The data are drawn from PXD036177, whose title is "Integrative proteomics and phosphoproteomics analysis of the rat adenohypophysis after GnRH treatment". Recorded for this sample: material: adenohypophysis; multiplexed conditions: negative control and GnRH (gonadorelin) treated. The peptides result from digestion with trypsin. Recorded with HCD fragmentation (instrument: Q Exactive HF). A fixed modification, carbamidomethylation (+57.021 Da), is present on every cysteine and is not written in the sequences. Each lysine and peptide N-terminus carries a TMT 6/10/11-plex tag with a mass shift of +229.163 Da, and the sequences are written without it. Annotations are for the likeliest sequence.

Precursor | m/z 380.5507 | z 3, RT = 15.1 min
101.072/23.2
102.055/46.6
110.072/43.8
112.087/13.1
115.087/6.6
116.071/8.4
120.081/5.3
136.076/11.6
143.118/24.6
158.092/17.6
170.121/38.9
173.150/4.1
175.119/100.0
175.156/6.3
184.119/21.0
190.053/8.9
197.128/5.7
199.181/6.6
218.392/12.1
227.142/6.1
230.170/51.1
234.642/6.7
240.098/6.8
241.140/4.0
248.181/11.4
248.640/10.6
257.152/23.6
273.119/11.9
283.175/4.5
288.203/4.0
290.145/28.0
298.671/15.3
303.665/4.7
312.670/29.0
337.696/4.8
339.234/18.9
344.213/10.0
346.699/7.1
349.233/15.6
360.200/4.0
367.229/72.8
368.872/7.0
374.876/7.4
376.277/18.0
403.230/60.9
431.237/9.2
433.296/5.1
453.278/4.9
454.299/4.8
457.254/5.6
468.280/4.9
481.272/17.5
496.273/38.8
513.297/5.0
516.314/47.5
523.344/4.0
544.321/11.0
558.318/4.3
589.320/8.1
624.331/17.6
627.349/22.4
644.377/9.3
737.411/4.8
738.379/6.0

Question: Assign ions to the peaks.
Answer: 101.072 -> imm Q; 102.055 -> imm E; 110.072 -> imm H; 112.087 -> imm R-NH3; 158.092 -> y1-NH3; 175.119 -> y1; 184.119 -> b1^2+; 230.170 -> cleaved tag; 248.640 -> b2^2+; 273.119 -> y2-NH3; 290.145 -> y2; 303.665 -> b3-H2O^2+; 312.670 -> b3^2+; 339.234 -> a1; 367.229 -> b1; 374.876 -> prec-NH3^3+; 403.230 -> y3; 468.280 -> a2; 496.273 -> b2; 516.314 -> y4; 624.331 -> b3; 627.349 -> y5-NH3; 644.377 -> y5; 737.411 -> b4

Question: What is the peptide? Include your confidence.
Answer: HEQLLDR
Conf.: 99%